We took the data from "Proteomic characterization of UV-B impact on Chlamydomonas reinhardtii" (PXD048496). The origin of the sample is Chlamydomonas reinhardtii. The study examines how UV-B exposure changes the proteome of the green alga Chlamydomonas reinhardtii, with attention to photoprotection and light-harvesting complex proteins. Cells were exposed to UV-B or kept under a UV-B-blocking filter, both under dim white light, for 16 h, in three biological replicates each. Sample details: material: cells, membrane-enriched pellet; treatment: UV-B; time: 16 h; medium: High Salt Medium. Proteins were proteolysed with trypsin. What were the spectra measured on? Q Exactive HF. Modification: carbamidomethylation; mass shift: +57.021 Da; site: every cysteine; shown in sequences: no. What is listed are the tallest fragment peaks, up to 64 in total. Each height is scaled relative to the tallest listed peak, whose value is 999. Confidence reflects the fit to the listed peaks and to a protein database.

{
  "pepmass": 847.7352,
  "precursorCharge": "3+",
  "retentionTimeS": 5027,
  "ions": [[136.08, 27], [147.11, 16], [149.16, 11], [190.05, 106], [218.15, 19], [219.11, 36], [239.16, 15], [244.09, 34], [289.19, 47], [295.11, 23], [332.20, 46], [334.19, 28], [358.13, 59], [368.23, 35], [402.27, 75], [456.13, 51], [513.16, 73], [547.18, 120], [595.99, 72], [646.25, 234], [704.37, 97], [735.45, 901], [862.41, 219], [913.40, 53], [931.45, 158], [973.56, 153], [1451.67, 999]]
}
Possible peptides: {"[+42.0106]-M[+15.9949]DQNVFALLGDDENADPHVLAAK": "90%"}
Mods: acetylation on the N-terminus and oxidation on M1; Chemical formula: C109H169N29O39S; Monoisotopic mass: 2540.1853 Da; Precursor mass error: -0.6 ppm; Backbone bonds with an ion: 9 of 22; Protein: Hyaluronan/mRNA-binding protein domain-containing protein (CHLRE_09g393358v5, A8J087); Location: 1-23; Order not fixed by the main ion series: D2-N4, F6-L9, G10-D16, P17-V19
Fragment assignments: 147.11 -> y1, 218.15 -> y2, 289.19 -> y3, 402.27 -> y4, 735.45 -> y7, 368.23 -> y7 2+, 1451.67 -> y14, 190.05 -> b1, 547.18 -> b4, 646.25 -> b5, 219.11 -> int FA, 244.09 -> int DQ, 332.20 -> int FAL, 334.19 -> int PHV, 358.13 -> int DQN